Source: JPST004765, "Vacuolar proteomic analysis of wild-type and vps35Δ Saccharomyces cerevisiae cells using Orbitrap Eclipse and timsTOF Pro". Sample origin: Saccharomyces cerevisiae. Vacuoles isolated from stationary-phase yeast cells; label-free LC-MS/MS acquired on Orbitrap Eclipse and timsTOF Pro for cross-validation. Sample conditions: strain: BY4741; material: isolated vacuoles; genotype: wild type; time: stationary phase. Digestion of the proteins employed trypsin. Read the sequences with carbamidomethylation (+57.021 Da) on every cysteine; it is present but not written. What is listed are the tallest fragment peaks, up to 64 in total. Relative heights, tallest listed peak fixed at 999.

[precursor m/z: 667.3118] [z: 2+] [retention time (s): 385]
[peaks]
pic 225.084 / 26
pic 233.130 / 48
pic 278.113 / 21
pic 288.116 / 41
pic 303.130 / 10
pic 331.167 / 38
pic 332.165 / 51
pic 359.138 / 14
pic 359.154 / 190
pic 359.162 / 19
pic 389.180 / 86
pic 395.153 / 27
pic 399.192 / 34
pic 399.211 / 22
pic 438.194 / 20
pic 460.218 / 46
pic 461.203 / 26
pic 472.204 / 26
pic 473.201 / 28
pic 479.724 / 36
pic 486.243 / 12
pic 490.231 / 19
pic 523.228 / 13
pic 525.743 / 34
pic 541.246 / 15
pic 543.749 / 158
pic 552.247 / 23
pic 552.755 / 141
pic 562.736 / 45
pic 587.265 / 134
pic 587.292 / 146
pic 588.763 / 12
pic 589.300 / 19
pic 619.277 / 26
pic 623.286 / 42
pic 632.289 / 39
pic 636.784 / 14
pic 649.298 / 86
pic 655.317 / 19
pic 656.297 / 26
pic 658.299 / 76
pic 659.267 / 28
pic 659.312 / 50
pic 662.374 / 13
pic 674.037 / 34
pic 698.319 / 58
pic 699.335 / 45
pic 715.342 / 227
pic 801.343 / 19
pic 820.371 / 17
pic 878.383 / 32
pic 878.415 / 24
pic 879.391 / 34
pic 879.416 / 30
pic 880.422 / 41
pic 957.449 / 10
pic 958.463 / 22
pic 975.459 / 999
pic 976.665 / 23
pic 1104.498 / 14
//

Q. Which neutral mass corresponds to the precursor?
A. 1332.609 Da, calculated as (m/z − 1.00728) × 2.

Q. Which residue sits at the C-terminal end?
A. R, arginine.

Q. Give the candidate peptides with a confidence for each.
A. {"ASAEPYQTSHSR": 0.99}

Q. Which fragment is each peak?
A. 288.12 internal SAE, 359.15 b4, 389.18 internal PYQ, 399.21 y3, 438.19 b5-H2O, 461.20 internal AEPY, 479.72 y8-NH3 2+, 486.24 y4, 490.23 internal PYQT, 543.75 y9-H2O 2+, 552.76 y9 2+, 587.29 y5, 619.28 b6, 623.29 y11-NH3 2+, 658.30 parent-H2O 2+, 698.32 y6-NH3, 715.34 y6, 878.42 y7, 957.45 y8-H2O, 975.46 y8, 1104.50 y9

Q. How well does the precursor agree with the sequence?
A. The theoretical m/z is 667.3102, which gives an error of +2.4 ppm.

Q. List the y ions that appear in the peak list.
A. y3, y4, y5, y6, y7, y8 and y9.

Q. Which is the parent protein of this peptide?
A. Uncharacterized TLC domain-containing protein YPR114W (YPR114W, Q06107), residues 126 to 137.

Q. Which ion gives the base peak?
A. The peak at m/z 975.459 belongs to y8, i.e. the last 8 residues (PYQTSHSR), charge 1+.